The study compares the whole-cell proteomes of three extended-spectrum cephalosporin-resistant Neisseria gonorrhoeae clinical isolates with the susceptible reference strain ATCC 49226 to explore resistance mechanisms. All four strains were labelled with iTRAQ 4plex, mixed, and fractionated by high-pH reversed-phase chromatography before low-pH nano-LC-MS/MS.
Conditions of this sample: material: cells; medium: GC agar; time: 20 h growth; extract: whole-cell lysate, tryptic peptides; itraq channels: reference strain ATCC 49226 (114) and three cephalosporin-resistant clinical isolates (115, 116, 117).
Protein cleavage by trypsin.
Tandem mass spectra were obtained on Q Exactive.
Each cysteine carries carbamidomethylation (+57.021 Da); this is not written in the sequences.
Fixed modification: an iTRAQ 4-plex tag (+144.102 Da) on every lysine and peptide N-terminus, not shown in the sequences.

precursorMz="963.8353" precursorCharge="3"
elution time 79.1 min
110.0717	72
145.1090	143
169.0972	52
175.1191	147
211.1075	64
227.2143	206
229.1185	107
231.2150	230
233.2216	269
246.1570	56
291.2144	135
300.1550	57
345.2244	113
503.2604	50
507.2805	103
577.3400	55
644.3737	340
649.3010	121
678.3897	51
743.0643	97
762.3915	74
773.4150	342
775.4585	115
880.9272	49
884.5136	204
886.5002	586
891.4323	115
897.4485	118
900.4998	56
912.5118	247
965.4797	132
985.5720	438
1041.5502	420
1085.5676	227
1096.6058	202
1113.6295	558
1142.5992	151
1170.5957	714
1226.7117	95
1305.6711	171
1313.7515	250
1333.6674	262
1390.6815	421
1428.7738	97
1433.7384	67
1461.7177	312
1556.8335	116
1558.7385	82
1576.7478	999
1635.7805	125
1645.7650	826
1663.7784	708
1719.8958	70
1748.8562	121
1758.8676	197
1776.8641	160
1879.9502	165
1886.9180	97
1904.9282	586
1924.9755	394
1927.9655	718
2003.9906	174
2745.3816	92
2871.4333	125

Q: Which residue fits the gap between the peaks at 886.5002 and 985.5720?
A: The residue mass of valine (V) is 99.0684, which matches the gap of 99.0718.

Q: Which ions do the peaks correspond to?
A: 1576.7478 [b_11], 1645.7650 [b_12-H2O], 1170.5957 [b_7], 1663.7784 [b_12], 886.5002 [y_8], 1904.9282 [b_14], 1113.6295 [y_10], 985.5720 [y_9], 1390.6815 [b_9], 1041.5502 [b_6], 773.4150 [y_7], 644.3737 [y_6], 1461.7177 [b_10], 1333.6674 [b_8], 1313.7515 [y_12], 912.5118 [b_5], 1096.6058 [y_10-NH3], 1758.8676 [b_13-H2O], 2003.9906 [b_15], 1305.6711 [a_8], 1776.8641 [b_13], 1142.5992 [a_7], 175.1191 [y_1], 145.1090 [cleaved tag], 1635.7805 [a_12], 1556.8335 [y_15], 775.4585 [b_4], 345.2244 [y_3], 1428.7738 [y_13], 1886.9180 [b_14-H2O], 1226.7117 [y_11], 1558.7385 [b_11-H2O], 110.0717 [imm(H)], 1719.8958 [y_16], 300.1550 [int(LEG)], 246.1570 [b_1], 503.2604 [b_3]

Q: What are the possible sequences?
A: TEQKHEEYGADSIQVLEGLEAVR (0.99)

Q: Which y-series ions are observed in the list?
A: y1, y3, y6, y7, y8, y9, y10, y11, y12, y13, y15 and y16.

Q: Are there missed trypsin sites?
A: The count is 1, after K4.

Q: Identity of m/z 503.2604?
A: Ion b_3 is the peak at m/z 503.2604: the first 3 residues (TEQ), charge 1+.